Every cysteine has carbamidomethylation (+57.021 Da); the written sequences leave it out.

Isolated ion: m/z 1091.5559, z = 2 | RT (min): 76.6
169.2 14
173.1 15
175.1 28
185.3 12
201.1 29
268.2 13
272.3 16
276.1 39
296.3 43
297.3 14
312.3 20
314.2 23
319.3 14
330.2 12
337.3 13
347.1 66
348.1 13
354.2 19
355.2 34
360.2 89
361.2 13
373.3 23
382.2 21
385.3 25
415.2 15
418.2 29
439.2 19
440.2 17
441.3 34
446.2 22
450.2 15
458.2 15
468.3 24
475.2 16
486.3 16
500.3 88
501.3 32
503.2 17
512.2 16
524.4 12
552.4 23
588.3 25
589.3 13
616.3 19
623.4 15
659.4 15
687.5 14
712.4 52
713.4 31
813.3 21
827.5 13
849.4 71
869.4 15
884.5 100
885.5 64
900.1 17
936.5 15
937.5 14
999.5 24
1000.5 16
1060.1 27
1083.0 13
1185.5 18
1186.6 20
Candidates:
1. AGM[Oxidation]AVGLAGLFLESHPDPANAK (0.95)
Error: +3.9 ppm
Intensity explained: 38%
Bonds covered: 10 of 21
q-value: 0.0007
Observed mass: 2181.097 Da
Residues whose order the peaks leave open: A1-M3, G9-E13, P16-D17, P18-K22
Peak identities:
m/z 201.1: y2-17
m/z 276.1: b3
m/z 314.2: y3-18
m/z 347.1: b4
m/z 385.3: y4-18
m/z 418.2: a5
m/z 446.2: b5
m/z 475.2: a6
m/z 500.3: y5
m/z 501.3: y5 M+1
m/z 503.2: b6
m/z 588.3: a7
m/z 616.3: b7
m/z 659.4: a8
m/z 687.5: b8
m/z 712.4: y7
m/z 713.4: y7 M+1
m/z 849.4: y8
m/z 936.5: y9

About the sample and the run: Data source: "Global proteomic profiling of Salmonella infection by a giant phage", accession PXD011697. Species: Salmonella phage SPN3US. The sample: material: cells; medium: M9CA medium with glucose. The protease here was trypsin. Mass spectrometer used: Orbitrap Fusion Lumos. Fragments were measured at unit resolution, so match them within 0.5 m/z.